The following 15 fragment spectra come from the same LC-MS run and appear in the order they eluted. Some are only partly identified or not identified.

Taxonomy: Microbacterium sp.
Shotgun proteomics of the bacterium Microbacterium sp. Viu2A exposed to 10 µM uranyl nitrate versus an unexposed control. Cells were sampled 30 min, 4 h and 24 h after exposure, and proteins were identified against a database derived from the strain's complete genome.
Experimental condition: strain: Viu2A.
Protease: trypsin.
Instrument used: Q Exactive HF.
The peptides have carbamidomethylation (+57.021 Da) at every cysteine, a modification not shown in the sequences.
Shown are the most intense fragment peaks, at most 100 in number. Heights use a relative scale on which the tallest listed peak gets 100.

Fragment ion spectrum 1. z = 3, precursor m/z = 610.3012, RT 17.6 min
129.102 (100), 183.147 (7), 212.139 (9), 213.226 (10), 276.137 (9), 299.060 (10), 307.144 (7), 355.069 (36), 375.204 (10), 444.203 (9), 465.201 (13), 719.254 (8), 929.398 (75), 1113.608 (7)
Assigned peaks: 307.144: y2, 444.203: y3, 719.254: y5, 929.398: y7, 465.201: y7^2, 276.137: b2, 375.204: b3, 129.102: y1-H2O, 212.139: b2-CH4SO
Likeliest peptide: M[Oxidation]KVNPSVKPICDHCK
Confidence in the match: 0.90
Elemental formula: C76H129N23O23S3; Cleavages seen: 6 of 14; Observed mass: 1827.882 Da; Residues whose order the peaks leave open: M1-K2, N4-K8, P9-I10, C11-D12, C14-K15

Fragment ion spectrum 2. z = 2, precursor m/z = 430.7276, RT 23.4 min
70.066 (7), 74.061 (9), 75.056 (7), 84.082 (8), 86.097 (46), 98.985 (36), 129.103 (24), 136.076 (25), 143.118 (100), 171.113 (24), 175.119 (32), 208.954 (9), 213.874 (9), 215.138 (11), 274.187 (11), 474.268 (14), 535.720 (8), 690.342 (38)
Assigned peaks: 175.119: y1, 274.187: y2, 474.268: y4, 690.342: y6, 171.113: b2, 143.118: a2, 86.097: imm. L/I
Likeliest peptide: GISEAEVR
Confidence in the match: 0.99
Elemental formula: C35H61N11O14; Cleavages seen: 4 of 7; Observed mass: 859.441 Da; Residues whose order the peaks leave open: G1-I2, S3-E4, A5-E6

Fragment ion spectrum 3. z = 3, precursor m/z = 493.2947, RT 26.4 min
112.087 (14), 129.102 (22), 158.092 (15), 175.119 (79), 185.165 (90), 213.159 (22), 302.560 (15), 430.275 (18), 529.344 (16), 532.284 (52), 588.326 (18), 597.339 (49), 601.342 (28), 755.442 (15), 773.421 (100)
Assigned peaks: 175.119: y1, 430.275: y4, 529.344: y5, 755.442: y7, 597.339: y11^2, 158.092: y1-NH3, 112.087: imm. R-NH3
Likeliest peptide: KRPARNPEVAAIR
Confidence in the match: 0.90
Elemental formula: C63H112N24O17; Cleavages seen: 5 of 12; Observed mass: 1476.862 Da; Residues whose order the peaks leave open: K1-R2, P3-N6, P7-E8, A10-I12

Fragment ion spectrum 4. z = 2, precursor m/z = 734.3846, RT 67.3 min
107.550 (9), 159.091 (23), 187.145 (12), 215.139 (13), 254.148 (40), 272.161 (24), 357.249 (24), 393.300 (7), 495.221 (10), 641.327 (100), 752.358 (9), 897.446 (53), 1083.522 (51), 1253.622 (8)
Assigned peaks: 641.327: y7, 897.446: y10, 1083.522: y11, 1253.622: y13, 215.139: b2, 272.161: b3, 752.358: y8-NH3, 254.148: b3-H2O, 187.145: a2, 495.221: internal PGPAGD, 159.091: imm. W
Likeliest peptide: ITGLWGAQPGPAGDK
Confidence in the match: 0.90
Elemental formula: C66H102N18O20; Cleavages seen: 5 of 14; Observed mass: 1466.755 Da; Residues whose order the peaks leave open: I1-T2, G6-Q8, P9-K15

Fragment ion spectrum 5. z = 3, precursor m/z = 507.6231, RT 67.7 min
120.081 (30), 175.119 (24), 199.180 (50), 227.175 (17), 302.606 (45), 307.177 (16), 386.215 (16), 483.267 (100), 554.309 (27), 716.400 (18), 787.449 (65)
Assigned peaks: 175.119: y1, 386.215: y4, 483.267: y5, 554.309: y6
Likeliest peptide: LGVVGGAGGSLVAPGGPR
Confidence in the match: 0.60
Observed mass: 1519.847 Da

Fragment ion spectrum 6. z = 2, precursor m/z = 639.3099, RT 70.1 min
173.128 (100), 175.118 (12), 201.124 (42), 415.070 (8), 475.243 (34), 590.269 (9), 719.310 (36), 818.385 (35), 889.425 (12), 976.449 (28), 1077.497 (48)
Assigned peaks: 175.118: y1, 475.243: y4, 590.269: y5, 719.310: y6, 818.385: y7, 889.425: y8, 976.449: y9, 1077.497: y10, 201.124: b2, 173.128: a2
Likeliest peptide: SITSAVEDGWGR
Confidence in the match: 0.99
Elemental formula: C54H84N16O20; Cleavages seen: 8 of 11; Observed mass: 1276.605 Da; Residues whose order the peaks leave open: S1-I2, G9-G11

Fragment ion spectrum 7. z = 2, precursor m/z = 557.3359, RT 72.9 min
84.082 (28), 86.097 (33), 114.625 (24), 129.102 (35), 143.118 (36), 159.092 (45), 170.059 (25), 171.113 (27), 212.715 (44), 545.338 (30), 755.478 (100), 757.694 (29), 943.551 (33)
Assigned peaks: 545.338: y5, 755.478: y7, 943.551: y9, 171.113: b2, 143.118: a2, 86.097: imm. L/I
Likeliest peptide: AVTSPLSIVAR
Confidence in the match: 0.90
Elemental formula: C49H88N14O15; Cleavages seen: 3 of 10; Observed mass: 1112.657 Da; Residues whose order the peaks leave open: A1-V2, T3-S4, P5-L6, S7-R11

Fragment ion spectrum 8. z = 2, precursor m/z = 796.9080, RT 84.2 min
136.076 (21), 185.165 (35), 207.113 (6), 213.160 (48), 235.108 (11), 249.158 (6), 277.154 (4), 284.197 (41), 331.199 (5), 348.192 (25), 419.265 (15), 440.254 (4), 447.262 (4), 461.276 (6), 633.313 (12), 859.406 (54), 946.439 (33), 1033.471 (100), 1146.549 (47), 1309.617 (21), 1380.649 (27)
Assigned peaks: 633.313: y5, 859.406: y7, 946.439: y8, 1033.471: y9, 1146.549: y10, 1309.617: y11, 1380.649: y12, 213.160: b2, 284.197: b3, 447.262: b4, 185.165: a2, 419.265: a4, 207.113: internal AY-CO, 235.108: internal AY, 249.158: internal YL-CO, 277.154: internal YL, 348.192: internal LAY, 461.276: internal LAYL, 136.076: imm. Y
Likeliest peptide: VLAYLSSPEWANSR
Confidence in the match: 0.99
Elemental formula: C72H109N19O22; Cleavages seen: 7 of 13; Observed mass: 1591.801 Da; Residues whose order the peaks leave open: V1-L2, P8-E9, W10-R14

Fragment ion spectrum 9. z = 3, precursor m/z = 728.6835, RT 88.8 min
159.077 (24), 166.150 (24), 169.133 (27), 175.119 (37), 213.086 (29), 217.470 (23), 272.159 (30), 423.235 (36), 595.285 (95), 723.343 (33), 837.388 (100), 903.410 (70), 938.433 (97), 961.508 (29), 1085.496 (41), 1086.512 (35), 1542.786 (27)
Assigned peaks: 175.119: y1, 423.235: y3, 595.285: y5, 723.343: y6, 837.388: y7, 938.433: y8, 1085.496: y9, 159.077: b2, 272.159: b3, 213.086: internal PD
Likeliest peptide: TGLQPDYAGPVFTNQGDTFR
Confidence in the match: 0.99
Elemental formula: C97H142N26O32; Cleavages seen: 9 of 19; Observed mass: 2183.029 Da; Residues whose order the peaks leave open: T1-G2, Q4-V11, G16-D17, T18-F19

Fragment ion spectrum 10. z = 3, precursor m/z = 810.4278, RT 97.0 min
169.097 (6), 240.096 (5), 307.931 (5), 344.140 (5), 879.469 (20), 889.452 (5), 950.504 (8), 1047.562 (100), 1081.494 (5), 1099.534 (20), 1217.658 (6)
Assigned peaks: 879.469: y8, 950.504: y9, 1047.562: y10, 1217.658: y12, 1099.534: b12, 169.097: internal PA
Likeliest peptide: LPDSVTTAEGAGIGIPAGTAYQALR
Confidence in the match: 0.60
Observed mass: 2428.262 Da

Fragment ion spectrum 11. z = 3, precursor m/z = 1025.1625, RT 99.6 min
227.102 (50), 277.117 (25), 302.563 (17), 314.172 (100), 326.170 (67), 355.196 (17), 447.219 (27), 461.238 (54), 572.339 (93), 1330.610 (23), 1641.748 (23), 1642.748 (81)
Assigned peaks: 572.339: y5, 1330.610: y11, 1641.748: y14, 314.172: b3, 461.238: b4, 227.102: internal PE, 277.117: internal EF, 326.170: internal VPE, 355.196: internal PEK
Likeliest peptide: AIEFVPEVVNGYNPDVTTYDYDPEKAK
Confidence in the match: 0.60
Observed mass: 3072.466 Da

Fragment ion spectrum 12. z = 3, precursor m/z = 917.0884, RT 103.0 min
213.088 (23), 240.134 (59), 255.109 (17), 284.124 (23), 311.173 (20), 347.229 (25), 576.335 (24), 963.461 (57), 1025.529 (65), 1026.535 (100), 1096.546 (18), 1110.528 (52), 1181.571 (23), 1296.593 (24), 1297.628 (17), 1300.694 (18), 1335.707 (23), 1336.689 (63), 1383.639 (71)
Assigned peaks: 347.229: y3, 576.335: y6, 963.461: y9, 1110.528: y10, 1181.571: y11, 1296.593: y12, 1383.639: y13, 255.109: b3-H2O, 213.088: internal PD, 284.124: internal PDA
Likeliest peptide: GTNPDASAFYDKVSDAFEEETGATVK
Confidence in the match: 0.90
Elemental formula: C119H177N29O46; Cleavages seen: 7 of 25; Observed mass: 2748.243 Da; Residues whose order the peaks leave open: G1-V13, T21-A23, T24-K26

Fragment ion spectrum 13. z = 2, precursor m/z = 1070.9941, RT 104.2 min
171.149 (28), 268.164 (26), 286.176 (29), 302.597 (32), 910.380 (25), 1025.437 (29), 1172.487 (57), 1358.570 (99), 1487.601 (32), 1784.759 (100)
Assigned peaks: 910.380: y7, 1025.437: y8, 1172.487: y9, 1358.570: y10, 1487.601: y11, 1784.759: y14, 286.176: b3, 268.164: b3-H2O, 171.149: a2
Likeliest peptide: VVSAPSLEWFDEQDAEYR
Confidence in the match: 0.90
Elemental formula: C96H137N23O33; Cleavages seen: 7 of 17; Observed mass: 2139.974 Da; Residues whose order the peaks leave open: V1-S3, P5-L7, E12-R18

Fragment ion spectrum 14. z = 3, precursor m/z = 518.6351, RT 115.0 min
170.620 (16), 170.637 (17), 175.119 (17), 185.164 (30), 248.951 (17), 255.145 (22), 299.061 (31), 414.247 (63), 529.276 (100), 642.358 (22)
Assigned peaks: 175.119: y1, 414.247: y4, 529.276: y5, 642.358: y6, 255.145: y2-NH3, 185.164: a2
Likeliest peptide: VLESIAVSLLDAAPR
Confidence in the match: 0.90
Elemental formula: C69H120N18O22; Cleavages seen: 4 of 14; Observed mass: 1552.883 Da; Residues whose order the peaks leave open: V1-L9, A12-P14

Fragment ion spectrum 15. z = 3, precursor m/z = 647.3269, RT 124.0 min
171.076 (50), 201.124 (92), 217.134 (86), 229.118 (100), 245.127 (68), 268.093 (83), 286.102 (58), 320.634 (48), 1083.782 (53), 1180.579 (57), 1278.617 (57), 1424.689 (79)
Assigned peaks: 1180.579: y10, 1424.689: y12, 229.118: b2, 201.124: a2
Likeliest peptide: IDTSVPFFDHMLTAFAK
Confidence in the match: 0.60
Observed mass: 1938.959 Da